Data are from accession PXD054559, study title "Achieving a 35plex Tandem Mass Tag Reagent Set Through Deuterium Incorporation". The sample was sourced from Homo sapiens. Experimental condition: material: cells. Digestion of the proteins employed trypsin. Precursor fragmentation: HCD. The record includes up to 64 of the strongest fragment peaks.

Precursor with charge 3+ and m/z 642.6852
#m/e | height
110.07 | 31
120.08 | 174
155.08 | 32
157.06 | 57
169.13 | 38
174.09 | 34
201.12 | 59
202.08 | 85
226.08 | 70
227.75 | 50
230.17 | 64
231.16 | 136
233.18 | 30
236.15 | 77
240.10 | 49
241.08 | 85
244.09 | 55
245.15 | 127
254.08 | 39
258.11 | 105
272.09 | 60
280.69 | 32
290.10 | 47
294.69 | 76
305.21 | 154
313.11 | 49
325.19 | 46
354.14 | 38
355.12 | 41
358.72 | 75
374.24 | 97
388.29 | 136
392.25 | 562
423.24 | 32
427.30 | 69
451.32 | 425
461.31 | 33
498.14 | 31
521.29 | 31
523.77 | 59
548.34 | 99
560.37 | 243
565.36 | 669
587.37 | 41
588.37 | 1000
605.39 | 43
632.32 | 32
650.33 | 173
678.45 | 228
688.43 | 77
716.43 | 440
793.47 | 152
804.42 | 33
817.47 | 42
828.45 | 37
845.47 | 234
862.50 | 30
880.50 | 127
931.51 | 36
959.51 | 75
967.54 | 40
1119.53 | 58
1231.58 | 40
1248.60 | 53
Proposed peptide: (+304.21)-SPVQENSSDLNK(+304.21) [99%]
Modifications: a TMTpro tag on the N-terminus and a TMTpro tag on K12 | Molecular formula: C69[13C]14H138N18[15N]4O29 | Protein: Claudin domain-containing protein 1 (CLDND1, Q9NY35) | Precursor neutral mass: 1925.034 Da | Residues the ladder does not order: P2-V3
Explained peaks: 174.09 -> internal-NS-CO; 202.08 -> internal-NS; 226.08 -> internal-EN-H2O; 240.10 -> internal-QE-H2O; 244.09 -> internal-EN; 258.11 -> internal-QE; 272.09 -> internal-SSD-H2O; 290.10 -> internal-SSD; 305.21 -> cleaved tag; 325.19 -> internal-PVQ; 392.25 -> b1; 451.32 -> y1; 461.31 -> a2; 548.34 -> y2-NH3; 560.37 -> a3; 565.36 -> y2; 588.37 -> b3; 678.45 -> y3; 688.43 -> a4; 716.43 -> b4; 793.47 -> y4; 817.47 -> a5; 828.45 -> b5-NH3; 845.47 -> b5; 862.50 -> y5-H2O; 880.50 -> y5; 931.51 -> a6; 959.51 -> b6; 967.54 -> y6; 1231.58 -> b9-NH3; 1248.60 -> b9